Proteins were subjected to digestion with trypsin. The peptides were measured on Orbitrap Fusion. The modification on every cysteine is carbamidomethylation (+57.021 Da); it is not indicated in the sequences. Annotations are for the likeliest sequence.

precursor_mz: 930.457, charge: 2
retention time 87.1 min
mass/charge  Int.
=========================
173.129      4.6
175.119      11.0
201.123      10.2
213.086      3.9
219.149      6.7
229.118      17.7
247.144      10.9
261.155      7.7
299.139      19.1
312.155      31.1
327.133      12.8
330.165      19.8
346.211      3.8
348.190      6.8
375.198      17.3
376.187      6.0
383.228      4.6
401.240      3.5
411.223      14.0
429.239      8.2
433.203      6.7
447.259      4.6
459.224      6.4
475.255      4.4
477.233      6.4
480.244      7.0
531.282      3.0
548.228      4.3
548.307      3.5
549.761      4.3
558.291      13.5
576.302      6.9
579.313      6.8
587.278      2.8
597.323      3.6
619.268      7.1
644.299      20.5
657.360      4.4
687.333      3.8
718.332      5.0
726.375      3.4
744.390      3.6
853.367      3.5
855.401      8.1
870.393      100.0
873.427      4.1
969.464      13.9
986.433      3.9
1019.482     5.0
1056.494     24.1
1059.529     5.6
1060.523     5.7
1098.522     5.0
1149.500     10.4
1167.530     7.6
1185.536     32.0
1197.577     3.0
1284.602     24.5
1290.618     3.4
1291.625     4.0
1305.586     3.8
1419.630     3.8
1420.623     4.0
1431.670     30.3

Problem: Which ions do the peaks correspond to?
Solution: 175.119: y1+ +R; 375.198: y3+ +AE; 587.278: y5+ +PD; 644.299: y6+ +G; 870.393: y8+ +PE; 969.464: y9+ +V; 1056.494: y10+ +S; 1185.536: y11+ +E; 1284.602: y12+ +V; 1431.670: y13+ +F; 229.118: b2+ +VE; 330.165: b3+ +T; 576.302: b5+ +VF; 853.367: y8-NH3+; 1167.530: y11-H2O+; 312.155: b3-H2O+; 411.223: b4-H2O+; 558.291: b5-H2O+; 657.360: b6-H2O+; 873.427: b8-H2O+; 201.123: a2+; 548.307: a5+; 213.086: internal PD; 219.149: internal VF-CO; 247.144: internal VF; 346.211: internal VFV; 348.190: internal TVF; 376.187: internal FVE; 447.259: internal TVFV; 475.255: internal VFVE; 477.233: internal ETVF

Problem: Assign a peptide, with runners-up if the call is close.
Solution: VETVFVESVPEGPDAER
Confidence in the match: confident, 99%
Next best: n/a

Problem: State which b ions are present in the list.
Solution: b2, b3 and b5.

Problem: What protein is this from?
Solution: Bmp family protein (SPO0648, Q5LVQ2, Ruegeria pomeroyi), residues 60 to 76.

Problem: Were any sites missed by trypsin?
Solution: The peptide contains none.

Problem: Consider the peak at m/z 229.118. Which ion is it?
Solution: The peak at m/z 229.118 is b2+: the first 2 residues (VE), charge 1+.